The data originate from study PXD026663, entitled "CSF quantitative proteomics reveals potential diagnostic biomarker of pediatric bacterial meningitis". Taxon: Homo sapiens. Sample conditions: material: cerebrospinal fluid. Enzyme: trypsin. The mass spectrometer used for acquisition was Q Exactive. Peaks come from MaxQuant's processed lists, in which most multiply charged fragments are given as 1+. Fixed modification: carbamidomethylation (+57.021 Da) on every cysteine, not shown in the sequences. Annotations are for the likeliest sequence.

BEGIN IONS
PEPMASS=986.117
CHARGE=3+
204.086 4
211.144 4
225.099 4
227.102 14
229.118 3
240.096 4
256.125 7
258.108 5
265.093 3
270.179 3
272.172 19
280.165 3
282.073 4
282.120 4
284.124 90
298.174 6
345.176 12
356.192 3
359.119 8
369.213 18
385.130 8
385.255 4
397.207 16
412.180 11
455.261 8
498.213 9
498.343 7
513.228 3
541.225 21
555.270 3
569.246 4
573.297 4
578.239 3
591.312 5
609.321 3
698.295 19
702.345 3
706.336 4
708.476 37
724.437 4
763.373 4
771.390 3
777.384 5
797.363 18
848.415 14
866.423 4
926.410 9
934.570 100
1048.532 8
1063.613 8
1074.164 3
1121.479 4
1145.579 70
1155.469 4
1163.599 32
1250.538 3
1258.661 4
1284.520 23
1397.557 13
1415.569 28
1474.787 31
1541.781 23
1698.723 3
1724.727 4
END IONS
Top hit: no reliable match
Neutral mass: 2955.329 Da